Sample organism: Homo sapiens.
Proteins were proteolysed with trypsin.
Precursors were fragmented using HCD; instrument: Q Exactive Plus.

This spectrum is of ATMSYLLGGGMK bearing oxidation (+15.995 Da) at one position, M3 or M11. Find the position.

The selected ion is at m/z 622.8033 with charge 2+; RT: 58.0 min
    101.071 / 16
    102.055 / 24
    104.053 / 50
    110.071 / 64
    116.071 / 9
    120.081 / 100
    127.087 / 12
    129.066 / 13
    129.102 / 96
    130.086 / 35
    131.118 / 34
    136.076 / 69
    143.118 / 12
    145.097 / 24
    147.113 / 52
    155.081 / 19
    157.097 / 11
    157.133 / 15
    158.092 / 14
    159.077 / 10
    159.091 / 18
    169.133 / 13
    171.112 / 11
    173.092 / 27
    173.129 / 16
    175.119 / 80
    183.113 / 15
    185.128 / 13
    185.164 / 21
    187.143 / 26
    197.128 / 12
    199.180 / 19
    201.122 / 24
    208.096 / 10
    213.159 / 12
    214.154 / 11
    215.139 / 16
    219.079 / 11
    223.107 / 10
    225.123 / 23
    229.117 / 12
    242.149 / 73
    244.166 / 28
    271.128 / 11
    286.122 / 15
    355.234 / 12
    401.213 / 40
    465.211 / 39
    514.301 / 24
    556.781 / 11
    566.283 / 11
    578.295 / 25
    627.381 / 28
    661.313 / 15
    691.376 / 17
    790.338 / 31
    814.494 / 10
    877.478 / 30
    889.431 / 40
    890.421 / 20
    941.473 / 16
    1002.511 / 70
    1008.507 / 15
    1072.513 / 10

M11 is the modified position, so the peptide reads ATMSYLLGGGM[Oxidation]K. The ion evidence from y(5) at 465.211, y(6) at 578.295 and y(7) at 691.376 matches a modified M11 and not a modification on M3.

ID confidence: 99%
Marked peaks: M immonium at 104.053, y(1)-H2O at 129.102, y(1)-NH3 at 130.086, Y immonium at 136.076, a(2) at 145.097, y(1) at 147.113, b(2)-H2O at 155.081, b(2) at 173.092, b(3)-H2O at 286.122, y(5)-CH4SO at 401.213, y(5) at 465.211, y(6) at 578.295, y(7)-CH4SO at 627.381, y(7) at 691.376, y(9)-CH4SO at 877.478, y(9) at 941.473, y(10) at 1072.513